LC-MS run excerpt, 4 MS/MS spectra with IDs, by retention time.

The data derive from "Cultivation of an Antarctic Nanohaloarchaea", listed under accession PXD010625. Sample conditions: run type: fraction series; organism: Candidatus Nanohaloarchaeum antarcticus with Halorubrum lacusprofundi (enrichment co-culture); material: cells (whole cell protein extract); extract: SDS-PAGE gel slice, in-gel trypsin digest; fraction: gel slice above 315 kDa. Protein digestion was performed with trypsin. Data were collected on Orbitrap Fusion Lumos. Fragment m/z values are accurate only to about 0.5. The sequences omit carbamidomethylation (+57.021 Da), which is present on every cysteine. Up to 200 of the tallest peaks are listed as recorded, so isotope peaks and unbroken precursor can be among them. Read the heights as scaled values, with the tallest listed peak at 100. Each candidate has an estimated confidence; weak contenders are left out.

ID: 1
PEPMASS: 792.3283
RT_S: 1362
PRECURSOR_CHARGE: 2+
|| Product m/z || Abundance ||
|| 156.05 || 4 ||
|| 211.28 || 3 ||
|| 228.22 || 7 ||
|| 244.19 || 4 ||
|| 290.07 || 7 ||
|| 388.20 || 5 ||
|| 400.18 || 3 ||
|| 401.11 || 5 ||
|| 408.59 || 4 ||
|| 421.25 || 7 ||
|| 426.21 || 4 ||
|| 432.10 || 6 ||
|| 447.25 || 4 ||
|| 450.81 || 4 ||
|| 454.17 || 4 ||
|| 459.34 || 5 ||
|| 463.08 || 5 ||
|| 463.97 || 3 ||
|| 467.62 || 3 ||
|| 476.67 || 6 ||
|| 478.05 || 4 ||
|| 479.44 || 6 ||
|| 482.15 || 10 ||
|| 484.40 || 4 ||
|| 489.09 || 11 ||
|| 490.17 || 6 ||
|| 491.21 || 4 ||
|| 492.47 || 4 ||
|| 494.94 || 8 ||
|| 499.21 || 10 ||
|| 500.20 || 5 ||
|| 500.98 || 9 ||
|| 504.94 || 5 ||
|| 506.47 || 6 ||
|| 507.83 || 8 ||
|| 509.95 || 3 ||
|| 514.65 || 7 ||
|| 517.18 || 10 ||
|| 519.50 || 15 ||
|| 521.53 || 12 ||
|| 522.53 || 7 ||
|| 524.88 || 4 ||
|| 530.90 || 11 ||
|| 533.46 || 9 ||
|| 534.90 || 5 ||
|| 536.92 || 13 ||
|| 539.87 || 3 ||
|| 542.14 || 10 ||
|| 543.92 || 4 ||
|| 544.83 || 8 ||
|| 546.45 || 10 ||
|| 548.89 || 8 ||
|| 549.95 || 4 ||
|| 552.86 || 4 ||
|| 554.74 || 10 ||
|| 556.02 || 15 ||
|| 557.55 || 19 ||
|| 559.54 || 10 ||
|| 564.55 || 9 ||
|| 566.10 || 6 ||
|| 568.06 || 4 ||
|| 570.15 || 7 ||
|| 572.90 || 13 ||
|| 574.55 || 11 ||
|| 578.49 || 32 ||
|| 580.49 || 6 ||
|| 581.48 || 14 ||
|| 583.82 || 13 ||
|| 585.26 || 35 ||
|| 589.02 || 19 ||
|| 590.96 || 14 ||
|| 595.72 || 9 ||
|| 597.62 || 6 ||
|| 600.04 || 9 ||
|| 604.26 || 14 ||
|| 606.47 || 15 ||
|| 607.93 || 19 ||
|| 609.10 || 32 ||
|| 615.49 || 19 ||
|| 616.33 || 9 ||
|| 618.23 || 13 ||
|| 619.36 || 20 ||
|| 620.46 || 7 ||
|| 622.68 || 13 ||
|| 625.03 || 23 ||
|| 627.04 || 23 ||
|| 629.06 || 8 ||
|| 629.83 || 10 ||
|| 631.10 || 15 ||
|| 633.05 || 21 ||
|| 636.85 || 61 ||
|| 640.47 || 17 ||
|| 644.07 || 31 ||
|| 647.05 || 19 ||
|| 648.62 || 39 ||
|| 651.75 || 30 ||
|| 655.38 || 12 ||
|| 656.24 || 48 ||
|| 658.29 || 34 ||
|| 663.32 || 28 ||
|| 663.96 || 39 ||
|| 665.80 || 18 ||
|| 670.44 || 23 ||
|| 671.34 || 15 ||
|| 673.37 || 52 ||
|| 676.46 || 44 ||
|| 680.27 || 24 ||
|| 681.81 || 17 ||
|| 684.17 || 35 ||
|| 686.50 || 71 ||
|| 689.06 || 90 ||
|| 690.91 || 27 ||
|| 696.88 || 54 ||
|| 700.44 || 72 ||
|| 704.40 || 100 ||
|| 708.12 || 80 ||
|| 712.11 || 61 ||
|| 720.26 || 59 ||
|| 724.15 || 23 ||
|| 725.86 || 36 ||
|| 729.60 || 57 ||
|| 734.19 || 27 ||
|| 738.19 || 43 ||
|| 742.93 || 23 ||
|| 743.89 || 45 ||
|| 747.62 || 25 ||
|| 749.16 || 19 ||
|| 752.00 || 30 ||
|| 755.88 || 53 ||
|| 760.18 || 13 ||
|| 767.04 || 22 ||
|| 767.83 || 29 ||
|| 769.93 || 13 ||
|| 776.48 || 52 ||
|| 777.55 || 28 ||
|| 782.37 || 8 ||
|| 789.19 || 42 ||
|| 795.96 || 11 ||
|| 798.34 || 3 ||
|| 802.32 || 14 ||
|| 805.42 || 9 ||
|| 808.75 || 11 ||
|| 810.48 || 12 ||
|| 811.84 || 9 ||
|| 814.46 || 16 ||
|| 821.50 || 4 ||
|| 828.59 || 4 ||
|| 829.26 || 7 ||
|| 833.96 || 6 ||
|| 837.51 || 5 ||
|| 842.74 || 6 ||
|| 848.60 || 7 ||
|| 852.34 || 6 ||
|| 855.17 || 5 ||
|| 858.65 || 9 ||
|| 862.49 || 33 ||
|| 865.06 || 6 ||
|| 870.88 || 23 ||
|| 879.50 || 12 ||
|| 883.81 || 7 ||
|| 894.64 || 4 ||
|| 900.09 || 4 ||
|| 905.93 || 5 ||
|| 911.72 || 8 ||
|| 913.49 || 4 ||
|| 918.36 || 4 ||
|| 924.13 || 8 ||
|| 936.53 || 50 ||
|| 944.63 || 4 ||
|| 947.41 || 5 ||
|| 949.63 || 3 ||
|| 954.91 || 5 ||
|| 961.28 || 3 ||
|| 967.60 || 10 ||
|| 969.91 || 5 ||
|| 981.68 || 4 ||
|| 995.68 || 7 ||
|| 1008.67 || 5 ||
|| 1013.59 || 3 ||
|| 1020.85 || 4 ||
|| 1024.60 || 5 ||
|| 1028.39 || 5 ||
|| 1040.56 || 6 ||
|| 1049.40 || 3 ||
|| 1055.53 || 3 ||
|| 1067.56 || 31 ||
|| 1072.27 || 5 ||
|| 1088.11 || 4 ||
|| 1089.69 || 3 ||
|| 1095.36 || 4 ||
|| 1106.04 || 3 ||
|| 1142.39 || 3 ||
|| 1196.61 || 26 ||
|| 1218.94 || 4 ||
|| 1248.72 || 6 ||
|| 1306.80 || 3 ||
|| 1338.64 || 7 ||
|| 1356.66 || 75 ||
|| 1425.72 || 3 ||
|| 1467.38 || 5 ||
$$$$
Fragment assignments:
m/z 519.50: y(5)
m/z 776.48: y(8) +GAE
m/z 936.53: y(9) +C
m/z 1067.56: y(10) +M
m/z 1196.61: y(11) +E
m/z 1356.66: y(12) +C
m/z 742.93: y(13)(2+) +Q
m/z 228.22: b(2) +VQ
m/z 1338.64: y(12)-H2O
m/z 211.28: b(2)-NH3
m/z 777.55: y(8) isotope
Putative peptide: VQCEMCGAETSSPK
Certainty: 90%
Not ruled out: none found
PTMs: only the fixed ones
Share of listed intensity explained: 10%

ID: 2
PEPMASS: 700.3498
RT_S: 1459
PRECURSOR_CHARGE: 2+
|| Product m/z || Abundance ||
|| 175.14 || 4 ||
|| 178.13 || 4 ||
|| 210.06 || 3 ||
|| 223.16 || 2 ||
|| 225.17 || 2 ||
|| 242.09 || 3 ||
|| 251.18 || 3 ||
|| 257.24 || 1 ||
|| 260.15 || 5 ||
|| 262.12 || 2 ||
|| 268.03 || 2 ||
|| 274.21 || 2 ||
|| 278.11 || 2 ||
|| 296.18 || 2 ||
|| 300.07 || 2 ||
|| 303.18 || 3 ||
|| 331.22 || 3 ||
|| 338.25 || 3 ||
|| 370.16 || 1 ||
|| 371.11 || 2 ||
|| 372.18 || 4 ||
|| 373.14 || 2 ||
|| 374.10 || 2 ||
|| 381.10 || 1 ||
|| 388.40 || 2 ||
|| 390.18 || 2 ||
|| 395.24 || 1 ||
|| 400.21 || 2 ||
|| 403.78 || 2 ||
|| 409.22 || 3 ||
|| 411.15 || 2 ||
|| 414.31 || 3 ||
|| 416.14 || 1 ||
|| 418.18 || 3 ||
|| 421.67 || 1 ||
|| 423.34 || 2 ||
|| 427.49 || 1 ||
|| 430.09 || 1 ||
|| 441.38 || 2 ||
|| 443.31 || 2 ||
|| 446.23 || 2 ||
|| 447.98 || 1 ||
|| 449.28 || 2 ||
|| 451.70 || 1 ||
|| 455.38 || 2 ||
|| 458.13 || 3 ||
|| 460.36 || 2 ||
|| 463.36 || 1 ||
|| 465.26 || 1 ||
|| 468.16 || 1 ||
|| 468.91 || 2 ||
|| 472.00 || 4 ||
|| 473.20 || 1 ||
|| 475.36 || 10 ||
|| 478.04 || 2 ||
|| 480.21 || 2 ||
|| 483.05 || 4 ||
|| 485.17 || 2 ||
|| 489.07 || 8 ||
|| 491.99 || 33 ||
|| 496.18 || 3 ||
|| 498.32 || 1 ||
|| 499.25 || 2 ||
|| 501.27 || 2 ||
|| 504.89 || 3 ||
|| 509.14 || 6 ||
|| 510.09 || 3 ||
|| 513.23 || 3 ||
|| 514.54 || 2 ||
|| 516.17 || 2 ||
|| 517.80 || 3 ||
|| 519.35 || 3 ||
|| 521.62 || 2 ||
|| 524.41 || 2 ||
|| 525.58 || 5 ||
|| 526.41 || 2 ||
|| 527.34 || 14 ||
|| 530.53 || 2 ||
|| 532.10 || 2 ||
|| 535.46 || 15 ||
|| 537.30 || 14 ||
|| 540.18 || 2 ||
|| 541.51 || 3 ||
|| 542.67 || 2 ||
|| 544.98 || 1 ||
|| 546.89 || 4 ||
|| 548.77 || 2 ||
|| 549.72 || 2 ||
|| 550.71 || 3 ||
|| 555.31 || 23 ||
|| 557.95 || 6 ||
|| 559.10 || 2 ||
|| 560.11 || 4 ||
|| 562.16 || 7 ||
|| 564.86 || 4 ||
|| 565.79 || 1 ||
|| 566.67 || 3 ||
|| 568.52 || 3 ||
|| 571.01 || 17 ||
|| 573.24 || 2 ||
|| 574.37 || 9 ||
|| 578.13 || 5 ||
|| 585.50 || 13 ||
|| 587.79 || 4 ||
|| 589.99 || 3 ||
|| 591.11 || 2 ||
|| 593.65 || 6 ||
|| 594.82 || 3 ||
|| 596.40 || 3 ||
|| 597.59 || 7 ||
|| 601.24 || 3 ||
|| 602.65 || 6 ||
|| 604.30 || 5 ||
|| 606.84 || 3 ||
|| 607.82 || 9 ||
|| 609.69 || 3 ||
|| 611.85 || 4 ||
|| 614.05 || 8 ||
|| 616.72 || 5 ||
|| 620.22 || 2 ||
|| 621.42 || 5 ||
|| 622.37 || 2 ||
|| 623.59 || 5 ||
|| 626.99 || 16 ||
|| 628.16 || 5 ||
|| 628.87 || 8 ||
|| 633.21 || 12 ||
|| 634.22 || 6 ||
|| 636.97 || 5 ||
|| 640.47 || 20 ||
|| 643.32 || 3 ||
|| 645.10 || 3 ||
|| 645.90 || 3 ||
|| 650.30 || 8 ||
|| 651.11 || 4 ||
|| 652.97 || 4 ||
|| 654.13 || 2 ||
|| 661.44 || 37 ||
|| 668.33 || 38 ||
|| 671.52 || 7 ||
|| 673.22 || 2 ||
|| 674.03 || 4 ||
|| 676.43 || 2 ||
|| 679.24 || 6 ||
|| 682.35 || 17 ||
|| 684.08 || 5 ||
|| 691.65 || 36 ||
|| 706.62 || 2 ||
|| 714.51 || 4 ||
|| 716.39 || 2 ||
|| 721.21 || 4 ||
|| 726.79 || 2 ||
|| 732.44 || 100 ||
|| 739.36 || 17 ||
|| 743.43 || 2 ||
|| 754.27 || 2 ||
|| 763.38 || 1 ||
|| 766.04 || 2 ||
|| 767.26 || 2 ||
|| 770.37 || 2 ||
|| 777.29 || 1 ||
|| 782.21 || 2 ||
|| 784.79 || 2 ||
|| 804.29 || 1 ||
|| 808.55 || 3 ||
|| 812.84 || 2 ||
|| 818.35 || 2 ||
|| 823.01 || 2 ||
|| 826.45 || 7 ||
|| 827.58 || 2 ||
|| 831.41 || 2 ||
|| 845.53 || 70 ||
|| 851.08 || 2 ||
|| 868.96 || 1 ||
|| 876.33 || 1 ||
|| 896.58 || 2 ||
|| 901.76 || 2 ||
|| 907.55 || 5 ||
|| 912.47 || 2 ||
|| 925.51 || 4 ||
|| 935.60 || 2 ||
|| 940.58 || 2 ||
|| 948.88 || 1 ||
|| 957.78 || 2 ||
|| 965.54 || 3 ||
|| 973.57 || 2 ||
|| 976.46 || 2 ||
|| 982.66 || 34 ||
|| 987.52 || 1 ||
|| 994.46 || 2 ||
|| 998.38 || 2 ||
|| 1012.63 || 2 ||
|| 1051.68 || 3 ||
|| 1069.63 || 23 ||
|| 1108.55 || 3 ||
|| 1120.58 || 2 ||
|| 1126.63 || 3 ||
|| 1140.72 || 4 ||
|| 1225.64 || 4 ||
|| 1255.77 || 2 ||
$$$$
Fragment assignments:
m/z 175.14: y(1) +R
m/z 274.21: y(2) +V
m/z 475.36: y(4) +SN
m/z 574.37: y(5) +V
m/z 661.44: y(6) +S
m/z 732.44: y(7) +A
m/z 845.53: y(8) +L
m/z 982.66: y(9) +H
m/z 491.99: y(9)(2+)
m/z 1069.63: y(10) +S
m/z 535.46: y(10)(2+)
m/z 1140.72: y(11) +A
m/z 571.01: y(11)(2+)
m/z 260.15: b(3) +GSD
m/z 331.22: b(4) +A
m/z 418.18: b(5) +S
m/z 555.31: b(6) +H
m/z 668.33: b(7) +L
m/z 739.36: b(8) +A
m/z 826.45: b(9) +S
m/z 925.51: b(10) +V
m/z 1126.63: b(12) +SN
m/z 1225.64: b(13) +V
m/z 965.54: y(9)-NH3
m/z 242.09: b(3)-H2O
m/z 400.21: b(5)-H2O
m/z 537.30: b(6)-H2O
m/z 650.30: b(7)-H2O
m/z 907.55: b(10)-H2O
m/z 1108.55: b(12)-H2O
m/z 303.18: a(4)
m/z 527.34: a(6)
m/z 691.65: parent-H2O(2+)
m/z 651.11: b(7)-H2O isotope
Putative peptide: GSDASHLASVSNVR
Certainty: 99%
Not ruled out: none found
PTMs: none
Share of listed intensity explained: 52%

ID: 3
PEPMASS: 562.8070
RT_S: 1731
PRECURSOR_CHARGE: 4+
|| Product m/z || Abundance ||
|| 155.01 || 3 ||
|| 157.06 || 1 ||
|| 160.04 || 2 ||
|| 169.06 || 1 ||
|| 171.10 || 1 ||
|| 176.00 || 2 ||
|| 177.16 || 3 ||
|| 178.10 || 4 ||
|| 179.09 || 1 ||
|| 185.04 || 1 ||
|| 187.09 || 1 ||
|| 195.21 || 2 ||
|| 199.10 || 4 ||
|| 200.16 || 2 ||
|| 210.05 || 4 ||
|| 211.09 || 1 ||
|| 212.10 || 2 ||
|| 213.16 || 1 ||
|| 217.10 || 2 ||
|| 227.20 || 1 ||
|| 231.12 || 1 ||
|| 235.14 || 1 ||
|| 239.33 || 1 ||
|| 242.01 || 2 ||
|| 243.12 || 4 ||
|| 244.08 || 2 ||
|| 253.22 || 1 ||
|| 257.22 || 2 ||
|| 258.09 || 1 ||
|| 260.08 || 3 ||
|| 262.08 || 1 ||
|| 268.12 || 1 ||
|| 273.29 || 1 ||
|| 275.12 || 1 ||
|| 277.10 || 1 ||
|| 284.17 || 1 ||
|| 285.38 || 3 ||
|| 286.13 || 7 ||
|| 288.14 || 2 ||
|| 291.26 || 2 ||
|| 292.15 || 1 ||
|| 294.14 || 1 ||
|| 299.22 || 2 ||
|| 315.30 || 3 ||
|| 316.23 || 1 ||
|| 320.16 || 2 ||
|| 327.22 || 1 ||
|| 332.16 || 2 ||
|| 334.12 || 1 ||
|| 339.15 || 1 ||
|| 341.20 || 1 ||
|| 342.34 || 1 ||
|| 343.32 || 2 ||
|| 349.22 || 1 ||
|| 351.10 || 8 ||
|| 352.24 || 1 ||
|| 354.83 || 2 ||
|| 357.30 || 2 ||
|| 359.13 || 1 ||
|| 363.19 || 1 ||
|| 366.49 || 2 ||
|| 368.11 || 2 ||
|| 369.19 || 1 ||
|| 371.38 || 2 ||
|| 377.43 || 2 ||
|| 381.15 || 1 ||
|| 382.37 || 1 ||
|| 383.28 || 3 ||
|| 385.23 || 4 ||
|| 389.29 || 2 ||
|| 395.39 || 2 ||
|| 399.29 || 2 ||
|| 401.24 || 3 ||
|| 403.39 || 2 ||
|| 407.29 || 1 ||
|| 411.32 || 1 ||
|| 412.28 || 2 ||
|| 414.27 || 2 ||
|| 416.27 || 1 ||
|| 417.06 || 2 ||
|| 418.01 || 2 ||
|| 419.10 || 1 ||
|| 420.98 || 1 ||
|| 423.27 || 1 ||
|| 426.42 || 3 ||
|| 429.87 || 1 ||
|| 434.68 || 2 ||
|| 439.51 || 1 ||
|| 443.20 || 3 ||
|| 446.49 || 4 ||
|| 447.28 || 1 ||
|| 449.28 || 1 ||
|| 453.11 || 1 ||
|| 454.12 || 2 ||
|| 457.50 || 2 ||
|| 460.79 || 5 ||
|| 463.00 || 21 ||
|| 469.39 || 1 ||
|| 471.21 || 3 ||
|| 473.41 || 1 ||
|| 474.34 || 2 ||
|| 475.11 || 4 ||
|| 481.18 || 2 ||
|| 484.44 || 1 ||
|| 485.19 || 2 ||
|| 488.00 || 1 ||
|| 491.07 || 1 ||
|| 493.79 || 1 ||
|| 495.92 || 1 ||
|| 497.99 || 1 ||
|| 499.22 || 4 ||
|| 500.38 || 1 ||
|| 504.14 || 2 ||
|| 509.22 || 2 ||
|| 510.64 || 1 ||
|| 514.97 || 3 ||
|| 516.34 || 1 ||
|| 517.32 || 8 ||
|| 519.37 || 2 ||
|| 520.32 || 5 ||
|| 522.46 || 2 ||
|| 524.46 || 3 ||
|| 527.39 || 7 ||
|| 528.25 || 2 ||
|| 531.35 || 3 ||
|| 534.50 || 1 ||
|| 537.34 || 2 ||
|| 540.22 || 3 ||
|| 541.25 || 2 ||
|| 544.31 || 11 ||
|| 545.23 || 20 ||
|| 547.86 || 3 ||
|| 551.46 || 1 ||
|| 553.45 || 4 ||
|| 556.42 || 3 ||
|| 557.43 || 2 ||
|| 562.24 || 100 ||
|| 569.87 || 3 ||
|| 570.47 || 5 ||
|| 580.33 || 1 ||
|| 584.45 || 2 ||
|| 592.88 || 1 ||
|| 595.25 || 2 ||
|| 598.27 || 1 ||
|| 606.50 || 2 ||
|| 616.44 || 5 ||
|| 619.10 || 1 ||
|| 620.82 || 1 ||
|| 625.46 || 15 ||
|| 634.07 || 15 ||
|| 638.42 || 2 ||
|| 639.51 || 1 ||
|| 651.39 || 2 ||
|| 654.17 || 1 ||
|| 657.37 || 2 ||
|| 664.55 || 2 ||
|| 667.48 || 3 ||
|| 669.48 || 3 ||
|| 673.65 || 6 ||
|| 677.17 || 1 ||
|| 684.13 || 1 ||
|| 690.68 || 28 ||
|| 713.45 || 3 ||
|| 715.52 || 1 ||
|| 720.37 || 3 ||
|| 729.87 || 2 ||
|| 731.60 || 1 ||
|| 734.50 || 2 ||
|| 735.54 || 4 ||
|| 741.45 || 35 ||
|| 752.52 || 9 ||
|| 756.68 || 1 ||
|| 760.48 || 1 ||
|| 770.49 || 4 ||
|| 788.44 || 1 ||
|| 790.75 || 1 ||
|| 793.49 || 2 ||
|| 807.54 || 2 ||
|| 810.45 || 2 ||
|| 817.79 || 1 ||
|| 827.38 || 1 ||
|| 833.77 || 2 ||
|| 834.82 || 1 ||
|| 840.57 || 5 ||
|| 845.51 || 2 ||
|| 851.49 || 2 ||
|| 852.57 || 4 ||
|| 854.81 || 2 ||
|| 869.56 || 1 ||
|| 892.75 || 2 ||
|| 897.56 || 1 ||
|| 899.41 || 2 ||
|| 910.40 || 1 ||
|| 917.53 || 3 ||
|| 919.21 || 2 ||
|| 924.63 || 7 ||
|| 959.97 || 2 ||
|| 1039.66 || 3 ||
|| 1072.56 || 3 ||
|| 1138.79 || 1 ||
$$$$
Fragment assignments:
m/z 924.63: y(8)
m/z 463.00: y(8)(2+)
m/z 520.32: y(9)(2+) +D
m/z 569.87: y(10)(2+) +V
m/z 634.07: y(11)(2+) +Q
m/z 690.68: y(12)(2+) +I
m/z 460.79: y(12)(3+)
m/z 527.39: y(14)(3+) +TV
m/z 299.22: b(3) +QAV
m/z 412.28: b(4) +L
m/z 598.27: b(6) +EG
m/z 669.48: b(7) +A
m/z 770.49: b(8) +T
m/z 869.56: b(9) +V
m/z 752.52: b(8)-H2O
Putative peptide: QAVLEGATVIQVDPHANKTTR
Certainty: 99%
Not ruled out: none found
PTMs: none
Share of listed intensity explained: 17%

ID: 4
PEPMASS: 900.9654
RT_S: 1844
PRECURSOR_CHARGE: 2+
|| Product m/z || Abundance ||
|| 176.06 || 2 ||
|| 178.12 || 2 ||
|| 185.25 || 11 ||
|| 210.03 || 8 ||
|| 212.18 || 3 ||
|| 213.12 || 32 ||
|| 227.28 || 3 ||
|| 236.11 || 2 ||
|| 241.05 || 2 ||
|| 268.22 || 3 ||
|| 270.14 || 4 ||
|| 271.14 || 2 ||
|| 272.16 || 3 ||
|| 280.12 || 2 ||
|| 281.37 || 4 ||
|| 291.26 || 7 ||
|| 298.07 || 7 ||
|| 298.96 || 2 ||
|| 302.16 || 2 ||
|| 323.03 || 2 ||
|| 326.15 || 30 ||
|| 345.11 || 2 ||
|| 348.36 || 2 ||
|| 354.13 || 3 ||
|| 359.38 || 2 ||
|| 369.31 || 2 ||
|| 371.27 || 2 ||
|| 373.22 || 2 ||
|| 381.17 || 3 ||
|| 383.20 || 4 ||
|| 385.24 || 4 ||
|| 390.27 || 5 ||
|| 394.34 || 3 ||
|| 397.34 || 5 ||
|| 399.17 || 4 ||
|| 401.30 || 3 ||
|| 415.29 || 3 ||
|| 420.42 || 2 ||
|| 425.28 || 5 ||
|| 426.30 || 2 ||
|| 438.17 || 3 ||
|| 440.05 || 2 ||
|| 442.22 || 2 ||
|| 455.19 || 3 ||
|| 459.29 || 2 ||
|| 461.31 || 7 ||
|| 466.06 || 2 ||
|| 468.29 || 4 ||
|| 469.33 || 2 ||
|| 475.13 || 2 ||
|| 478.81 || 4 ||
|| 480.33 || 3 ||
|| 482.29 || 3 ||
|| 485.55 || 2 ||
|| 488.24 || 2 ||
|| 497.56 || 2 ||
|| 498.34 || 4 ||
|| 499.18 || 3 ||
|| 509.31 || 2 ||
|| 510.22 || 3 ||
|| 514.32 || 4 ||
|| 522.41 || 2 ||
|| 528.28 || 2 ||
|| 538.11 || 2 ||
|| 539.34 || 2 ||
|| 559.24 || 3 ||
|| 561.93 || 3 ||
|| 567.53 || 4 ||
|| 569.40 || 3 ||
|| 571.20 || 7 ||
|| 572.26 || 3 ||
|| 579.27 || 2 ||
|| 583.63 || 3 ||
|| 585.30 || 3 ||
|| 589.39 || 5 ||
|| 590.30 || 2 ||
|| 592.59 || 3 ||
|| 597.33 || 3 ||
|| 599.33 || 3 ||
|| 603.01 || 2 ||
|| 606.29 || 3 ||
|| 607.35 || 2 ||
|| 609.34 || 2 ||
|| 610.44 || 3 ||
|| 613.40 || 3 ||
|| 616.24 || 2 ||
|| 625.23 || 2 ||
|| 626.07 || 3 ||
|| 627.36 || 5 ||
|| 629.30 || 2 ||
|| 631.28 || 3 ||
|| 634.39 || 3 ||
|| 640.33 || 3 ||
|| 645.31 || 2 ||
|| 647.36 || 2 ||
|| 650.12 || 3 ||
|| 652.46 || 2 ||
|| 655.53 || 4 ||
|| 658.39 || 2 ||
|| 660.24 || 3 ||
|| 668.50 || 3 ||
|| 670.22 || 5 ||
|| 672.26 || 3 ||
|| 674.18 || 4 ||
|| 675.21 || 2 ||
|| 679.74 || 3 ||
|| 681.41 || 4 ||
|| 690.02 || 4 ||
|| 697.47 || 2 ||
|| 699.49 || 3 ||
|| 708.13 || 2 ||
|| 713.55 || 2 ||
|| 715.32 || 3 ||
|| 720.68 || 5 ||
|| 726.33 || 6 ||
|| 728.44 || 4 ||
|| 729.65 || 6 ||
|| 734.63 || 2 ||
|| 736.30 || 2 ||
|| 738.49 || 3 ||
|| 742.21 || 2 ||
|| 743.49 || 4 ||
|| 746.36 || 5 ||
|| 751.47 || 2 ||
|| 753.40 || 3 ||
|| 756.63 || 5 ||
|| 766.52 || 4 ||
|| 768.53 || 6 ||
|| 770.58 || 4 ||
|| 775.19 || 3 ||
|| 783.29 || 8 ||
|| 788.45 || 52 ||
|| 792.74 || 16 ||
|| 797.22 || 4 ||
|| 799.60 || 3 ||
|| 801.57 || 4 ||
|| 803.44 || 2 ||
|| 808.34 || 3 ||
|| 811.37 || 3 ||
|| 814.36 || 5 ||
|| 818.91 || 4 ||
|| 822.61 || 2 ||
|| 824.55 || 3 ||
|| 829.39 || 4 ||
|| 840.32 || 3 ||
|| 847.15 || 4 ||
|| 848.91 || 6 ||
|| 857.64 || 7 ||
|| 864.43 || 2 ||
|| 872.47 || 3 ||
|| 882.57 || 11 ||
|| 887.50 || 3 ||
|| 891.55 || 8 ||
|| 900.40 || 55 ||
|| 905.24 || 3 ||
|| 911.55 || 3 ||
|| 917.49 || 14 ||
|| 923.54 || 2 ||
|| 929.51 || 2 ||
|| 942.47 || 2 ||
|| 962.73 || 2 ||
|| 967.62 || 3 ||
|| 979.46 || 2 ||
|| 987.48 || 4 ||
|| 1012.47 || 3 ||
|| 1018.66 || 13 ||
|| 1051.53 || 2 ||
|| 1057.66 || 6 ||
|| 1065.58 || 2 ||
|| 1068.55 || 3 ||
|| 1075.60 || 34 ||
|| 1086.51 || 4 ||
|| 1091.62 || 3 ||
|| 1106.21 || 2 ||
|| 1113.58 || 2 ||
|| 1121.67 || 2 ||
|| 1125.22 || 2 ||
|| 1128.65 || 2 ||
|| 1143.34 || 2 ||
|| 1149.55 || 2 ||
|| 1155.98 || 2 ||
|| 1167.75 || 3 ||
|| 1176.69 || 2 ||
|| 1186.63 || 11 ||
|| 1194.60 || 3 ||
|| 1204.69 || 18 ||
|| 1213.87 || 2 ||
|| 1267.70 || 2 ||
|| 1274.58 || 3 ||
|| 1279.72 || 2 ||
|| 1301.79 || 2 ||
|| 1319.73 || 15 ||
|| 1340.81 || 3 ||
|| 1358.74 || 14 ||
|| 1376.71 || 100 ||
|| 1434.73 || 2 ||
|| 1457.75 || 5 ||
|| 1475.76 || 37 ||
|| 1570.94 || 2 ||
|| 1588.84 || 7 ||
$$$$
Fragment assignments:
m/z 291.26: y(3) +GSK
m/z 390.27: y(4) +V
m/z 461.31: y(5) +A
m/z 788.45: y(8) +PTE
m/z 917.49: y(9) +E
m/z 1018.66: y(10) +T
m/z 1075.60: y(11) +G
m/z 1204.69: y(12) +E
m/z 1319.73: y(13) +D
m/z 1376.71: y(14) +G
m/z 1475.76: y(15) +V
m/z 1588.84: y(16) +L
m/z 213.12: b(2) +VL
m/z 326.15: b(3) +L
m/z 425.28: b(4) +V
m/z 597.33: b(6) +GD
m/z 1340.81: b(13)
m/z 1186.63: y(12)-H2O
m/z 1358.74: y(14)-H2O
m/z 1457.75: y(15)-H2O
m/z 185.25: a(2)
m/z 397.34: a(4)
m/z 569.40: a(6)
Putative peptide: VLLVGDEGTEPTEAVGSK
Certainty: 99%
Not ruled out: none found
PTMs: none
Share of listed intensity explained: 42%